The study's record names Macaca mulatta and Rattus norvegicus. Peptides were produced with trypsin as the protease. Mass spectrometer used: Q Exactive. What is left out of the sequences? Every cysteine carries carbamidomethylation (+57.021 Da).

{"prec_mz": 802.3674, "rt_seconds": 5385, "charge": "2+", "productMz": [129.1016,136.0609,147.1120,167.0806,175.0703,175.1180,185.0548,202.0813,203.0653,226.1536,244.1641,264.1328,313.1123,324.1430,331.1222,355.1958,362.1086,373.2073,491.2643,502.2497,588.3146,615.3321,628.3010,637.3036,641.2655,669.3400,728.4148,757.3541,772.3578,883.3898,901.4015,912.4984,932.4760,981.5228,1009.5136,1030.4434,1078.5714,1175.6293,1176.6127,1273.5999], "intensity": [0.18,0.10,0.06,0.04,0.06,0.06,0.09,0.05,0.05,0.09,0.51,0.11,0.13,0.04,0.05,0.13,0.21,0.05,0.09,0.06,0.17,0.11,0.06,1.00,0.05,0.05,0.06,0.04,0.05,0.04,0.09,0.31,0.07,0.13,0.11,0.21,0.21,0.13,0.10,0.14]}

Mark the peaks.
147.1120 y1 | 244.1641 y2 | 373.2073 y3 | 502.2497 y4 | 615.3321 y5 | 728.4148 y6 | 912.4984 y8 | 1273.5999 y11 | 637.3036 y11++ | 203.0653 b2 | 331.1222 b3 | 129.1016 y1-H2O | 226.1536 y2-H2O | 355.1958 y3-H2O | 981.5228 y9-H3PO4 | 491.2643 y9-H3PO4++ | 1078.5714 y10-H3PO4 | 1175.6293 y11-H3PO4 | 588.3146 y11-H3PO4++ | 628.3010 y11-H2O++ | 185.0548 b2-H2O | 313.1123 b3-H2O | 175.0703 a2 | 362.1086 PPS[+79.9663] internal | 669.3400 PSLLEE internal

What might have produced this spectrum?
DSQPPS[+79.9663]PSLLEEPK
Match confidence: very high

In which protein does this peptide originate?
Capping protein inhibiting regulator of actin dynamics (Cracd, A0ABK0LCY4, Rattus norvegicus), residues 1116 to 1129 (other genes whose proteins hold it: 1).

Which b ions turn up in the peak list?
b2 and b3.

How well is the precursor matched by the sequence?
Computed m/z 802.3662, giving +1.5 ppm error.

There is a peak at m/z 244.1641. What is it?
That peak, m/z 244.1641, is y2: the last 2 residues (PK), charge 1+.